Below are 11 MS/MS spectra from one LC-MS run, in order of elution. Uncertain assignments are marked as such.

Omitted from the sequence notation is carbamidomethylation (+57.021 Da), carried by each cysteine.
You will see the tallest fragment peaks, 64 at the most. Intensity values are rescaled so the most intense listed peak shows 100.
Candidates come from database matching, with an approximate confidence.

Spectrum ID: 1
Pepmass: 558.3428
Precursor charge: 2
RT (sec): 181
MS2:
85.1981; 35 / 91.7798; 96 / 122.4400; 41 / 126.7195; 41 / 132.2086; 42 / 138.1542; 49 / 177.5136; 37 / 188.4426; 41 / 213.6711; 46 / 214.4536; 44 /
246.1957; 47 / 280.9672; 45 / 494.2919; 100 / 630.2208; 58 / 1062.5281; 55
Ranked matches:
  VPKSPIIFSK - possible, 40%
Labelled peaks:
494.2919: y4

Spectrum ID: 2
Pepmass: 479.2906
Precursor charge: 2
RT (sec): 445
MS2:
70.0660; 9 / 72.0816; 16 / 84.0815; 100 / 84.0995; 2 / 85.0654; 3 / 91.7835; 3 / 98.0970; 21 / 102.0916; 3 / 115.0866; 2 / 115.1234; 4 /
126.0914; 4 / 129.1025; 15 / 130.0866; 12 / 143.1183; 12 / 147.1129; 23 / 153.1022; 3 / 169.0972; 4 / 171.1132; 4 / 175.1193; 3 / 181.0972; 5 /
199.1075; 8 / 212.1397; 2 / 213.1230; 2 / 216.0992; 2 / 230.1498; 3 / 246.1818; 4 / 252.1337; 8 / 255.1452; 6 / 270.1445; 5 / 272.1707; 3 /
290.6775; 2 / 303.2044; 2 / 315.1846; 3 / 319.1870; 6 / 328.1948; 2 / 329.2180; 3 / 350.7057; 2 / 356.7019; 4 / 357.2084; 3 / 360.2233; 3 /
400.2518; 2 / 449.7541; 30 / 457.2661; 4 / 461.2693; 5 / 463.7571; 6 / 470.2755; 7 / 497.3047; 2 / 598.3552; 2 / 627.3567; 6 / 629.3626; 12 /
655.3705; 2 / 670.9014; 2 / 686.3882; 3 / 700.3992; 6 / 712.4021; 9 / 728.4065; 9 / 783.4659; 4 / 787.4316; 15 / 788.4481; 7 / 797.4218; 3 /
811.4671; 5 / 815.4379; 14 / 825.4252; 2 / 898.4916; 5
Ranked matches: not identified

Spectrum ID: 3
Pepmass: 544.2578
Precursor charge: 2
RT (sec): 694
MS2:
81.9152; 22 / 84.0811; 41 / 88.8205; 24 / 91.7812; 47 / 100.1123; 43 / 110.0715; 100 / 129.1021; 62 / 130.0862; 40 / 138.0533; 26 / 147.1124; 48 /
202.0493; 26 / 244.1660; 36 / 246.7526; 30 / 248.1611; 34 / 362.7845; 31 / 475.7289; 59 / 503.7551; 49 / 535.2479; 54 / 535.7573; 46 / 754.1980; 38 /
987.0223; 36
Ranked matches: no reliable match

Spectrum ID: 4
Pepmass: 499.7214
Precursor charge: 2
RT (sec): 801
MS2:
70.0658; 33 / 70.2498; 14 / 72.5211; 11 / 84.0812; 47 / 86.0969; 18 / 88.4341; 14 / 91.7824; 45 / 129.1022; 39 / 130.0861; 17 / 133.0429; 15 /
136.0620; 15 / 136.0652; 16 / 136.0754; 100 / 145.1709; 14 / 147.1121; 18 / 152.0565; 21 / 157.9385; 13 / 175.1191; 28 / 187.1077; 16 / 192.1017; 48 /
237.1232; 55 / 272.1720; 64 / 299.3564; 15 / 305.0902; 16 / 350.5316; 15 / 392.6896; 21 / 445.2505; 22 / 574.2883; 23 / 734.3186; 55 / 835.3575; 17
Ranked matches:
  YTCEQAAR - probable, 95%
Chemical formula: C40H63N13O15S
Backbone bonds with an ion: 5 of 7
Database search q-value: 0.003
Labelled peaks:
133.0429: C(cam) immonium
136.0754: Y immonium
175.1191: y1
237.1232: a2
445.2505: y4
574.2883: y5
734.3186: y6
835.3575: y7

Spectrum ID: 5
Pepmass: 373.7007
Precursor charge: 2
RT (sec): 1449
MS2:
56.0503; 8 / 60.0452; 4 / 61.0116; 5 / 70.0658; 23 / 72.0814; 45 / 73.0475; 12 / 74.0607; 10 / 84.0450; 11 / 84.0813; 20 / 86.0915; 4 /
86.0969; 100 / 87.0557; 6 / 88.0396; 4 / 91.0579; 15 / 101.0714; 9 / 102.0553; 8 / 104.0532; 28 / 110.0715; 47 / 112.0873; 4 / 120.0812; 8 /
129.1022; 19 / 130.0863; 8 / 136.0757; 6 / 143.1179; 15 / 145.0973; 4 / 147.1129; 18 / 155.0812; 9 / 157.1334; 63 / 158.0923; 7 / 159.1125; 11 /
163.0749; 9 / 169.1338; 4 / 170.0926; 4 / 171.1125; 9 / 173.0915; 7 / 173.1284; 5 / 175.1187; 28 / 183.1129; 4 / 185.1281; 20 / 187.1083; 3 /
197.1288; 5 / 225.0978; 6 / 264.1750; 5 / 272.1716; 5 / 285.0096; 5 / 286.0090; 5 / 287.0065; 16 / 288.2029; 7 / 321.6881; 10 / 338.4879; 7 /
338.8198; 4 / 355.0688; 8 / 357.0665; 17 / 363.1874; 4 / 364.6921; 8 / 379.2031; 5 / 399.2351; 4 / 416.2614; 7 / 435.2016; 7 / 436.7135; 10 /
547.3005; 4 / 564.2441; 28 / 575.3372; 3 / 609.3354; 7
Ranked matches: unknown

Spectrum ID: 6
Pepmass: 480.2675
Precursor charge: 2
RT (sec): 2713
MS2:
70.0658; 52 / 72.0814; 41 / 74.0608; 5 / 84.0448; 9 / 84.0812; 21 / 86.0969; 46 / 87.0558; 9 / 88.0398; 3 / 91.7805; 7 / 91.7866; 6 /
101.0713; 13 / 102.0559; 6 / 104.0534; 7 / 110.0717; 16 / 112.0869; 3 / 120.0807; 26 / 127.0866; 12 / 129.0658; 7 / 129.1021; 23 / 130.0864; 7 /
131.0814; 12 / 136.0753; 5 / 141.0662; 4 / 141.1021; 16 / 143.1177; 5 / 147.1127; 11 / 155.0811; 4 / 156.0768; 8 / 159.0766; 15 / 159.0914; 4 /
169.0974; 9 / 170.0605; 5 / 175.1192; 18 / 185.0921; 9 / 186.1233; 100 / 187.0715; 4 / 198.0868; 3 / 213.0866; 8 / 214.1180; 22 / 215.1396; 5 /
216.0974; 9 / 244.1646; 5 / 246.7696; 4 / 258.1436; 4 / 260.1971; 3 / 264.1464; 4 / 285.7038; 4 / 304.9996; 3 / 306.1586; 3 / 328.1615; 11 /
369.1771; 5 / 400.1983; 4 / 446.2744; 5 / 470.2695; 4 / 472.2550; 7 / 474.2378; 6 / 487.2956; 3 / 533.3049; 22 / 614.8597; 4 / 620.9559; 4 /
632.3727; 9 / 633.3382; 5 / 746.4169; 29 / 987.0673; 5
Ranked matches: unidentified

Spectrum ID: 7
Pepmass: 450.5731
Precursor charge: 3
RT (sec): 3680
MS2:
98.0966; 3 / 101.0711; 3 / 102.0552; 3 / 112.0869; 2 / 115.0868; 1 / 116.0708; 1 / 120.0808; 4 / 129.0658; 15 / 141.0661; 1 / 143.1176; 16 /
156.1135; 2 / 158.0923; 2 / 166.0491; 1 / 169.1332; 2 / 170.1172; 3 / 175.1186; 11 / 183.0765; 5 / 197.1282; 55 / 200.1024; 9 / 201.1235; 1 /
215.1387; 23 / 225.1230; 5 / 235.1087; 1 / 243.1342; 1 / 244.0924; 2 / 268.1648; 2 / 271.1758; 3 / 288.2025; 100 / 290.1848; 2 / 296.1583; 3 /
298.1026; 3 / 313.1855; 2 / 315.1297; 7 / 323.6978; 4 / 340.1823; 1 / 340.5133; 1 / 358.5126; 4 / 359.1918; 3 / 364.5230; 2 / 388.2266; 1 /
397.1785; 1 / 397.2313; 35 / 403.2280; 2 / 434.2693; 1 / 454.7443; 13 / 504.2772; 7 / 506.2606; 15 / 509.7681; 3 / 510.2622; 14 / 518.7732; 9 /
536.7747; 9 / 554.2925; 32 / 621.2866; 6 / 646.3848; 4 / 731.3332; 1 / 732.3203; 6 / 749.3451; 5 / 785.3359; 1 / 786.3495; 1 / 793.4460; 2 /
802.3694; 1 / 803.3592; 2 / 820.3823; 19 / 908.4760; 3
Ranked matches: no confident match

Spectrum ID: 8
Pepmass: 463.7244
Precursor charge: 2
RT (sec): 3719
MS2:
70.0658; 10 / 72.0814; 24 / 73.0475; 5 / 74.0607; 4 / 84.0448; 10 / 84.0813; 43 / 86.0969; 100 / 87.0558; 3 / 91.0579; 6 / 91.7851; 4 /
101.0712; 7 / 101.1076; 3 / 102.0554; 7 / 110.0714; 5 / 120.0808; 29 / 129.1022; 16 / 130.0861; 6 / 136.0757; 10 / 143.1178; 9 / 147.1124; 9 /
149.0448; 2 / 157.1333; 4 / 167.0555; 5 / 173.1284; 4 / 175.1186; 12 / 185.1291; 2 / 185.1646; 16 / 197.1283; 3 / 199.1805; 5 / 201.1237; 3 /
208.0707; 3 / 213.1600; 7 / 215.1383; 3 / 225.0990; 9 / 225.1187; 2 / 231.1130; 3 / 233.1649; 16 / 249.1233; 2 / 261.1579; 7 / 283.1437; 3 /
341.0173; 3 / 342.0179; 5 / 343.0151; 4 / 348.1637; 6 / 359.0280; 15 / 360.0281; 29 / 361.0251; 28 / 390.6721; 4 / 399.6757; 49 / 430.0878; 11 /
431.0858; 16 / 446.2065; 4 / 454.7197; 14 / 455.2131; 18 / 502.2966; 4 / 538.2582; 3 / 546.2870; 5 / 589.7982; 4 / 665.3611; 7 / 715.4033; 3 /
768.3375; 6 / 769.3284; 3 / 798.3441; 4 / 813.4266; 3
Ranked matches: no confident match

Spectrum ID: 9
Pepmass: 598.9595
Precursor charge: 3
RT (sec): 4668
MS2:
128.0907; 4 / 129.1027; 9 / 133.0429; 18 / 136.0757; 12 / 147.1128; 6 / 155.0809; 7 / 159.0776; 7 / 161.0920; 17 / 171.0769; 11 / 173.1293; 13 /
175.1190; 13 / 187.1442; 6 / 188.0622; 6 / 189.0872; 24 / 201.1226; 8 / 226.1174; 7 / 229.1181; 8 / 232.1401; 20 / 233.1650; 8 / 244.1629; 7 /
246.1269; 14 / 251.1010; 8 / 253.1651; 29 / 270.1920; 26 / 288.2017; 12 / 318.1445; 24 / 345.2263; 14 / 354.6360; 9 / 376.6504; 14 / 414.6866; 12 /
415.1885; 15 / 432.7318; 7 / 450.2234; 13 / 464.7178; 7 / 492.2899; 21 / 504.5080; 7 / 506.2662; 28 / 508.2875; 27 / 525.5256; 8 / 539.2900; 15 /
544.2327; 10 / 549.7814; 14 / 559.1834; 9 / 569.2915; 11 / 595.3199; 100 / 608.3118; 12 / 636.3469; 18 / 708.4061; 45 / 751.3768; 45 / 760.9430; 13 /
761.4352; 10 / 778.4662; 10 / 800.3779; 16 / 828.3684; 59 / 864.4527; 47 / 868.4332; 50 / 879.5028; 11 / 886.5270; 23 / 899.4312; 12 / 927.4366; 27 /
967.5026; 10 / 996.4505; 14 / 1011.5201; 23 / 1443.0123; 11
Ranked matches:
  DNPENTLFLQM(ox)TSLR - possible, 50%
Labelled peaks:
175.1190: y1
270.1920: y2-18
288.2017: y2
432.7318: y7^2+
506.2662: y8^2+
751.3768: y6
864.4527: y7
1011.5201: y8

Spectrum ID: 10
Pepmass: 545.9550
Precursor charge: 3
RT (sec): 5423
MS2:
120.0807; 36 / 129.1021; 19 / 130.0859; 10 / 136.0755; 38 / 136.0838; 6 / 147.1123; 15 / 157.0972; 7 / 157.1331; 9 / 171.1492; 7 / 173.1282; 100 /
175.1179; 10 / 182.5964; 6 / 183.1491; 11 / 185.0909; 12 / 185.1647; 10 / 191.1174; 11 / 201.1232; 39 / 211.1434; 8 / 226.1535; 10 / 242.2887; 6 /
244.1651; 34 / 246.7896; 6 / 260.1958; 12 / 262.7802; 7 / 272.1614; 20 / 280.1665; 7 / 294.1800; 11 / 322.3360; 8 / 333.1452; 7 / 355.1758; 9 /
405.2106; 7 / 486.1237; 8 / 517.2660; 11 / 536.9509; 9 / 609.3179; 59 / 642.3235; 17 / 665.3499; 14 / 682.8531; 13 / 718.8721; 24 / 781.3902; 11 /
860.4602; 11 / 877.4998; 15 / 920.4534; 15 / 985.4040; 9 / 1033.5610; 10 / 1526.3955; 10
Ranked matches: no peptide assigned

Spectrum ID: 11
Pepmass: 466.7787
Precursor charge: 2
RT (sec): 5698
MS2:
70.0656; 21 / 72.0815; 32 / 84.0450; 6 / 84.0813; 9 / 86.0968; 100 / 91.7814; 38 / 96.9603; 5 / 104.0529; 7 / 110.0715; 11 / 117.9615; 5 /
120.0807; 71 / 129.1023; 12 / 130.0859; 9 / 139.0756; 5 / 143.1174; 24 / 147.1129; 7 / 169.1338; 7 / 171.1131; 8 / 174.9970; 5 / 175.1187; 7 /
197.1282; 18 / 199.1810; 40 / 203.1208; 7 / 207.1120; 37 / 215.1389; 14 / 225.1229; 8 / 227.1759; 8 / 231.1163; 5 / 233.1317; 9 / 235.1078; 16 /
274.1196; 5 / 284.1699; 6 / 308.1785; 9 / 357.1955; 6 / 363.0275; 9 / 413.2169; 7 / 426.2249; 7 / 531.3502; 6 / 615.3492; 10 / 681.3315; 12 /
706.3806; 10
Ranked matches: unassigned

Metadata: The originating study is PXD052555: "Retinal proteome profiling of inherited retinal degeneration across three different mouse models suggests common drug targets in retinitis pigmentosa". This sample is of Mus musculus origin. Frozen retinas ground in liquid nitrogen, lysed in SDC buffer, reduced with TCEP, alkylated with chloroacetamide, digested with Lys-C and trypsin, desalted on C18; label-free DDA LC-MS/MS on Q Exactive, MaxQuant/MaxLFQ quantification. Conditions of this sample: material: retina; genotype: wild type; health: healthy; time: postnatal day 38; setting: dark rearing to postnatal day 28, then cyclic light rearing for 9 days; sex: female. The enzyme used for digestion was trypsin. Data were collected with HCD fragmentation on Q Exactive.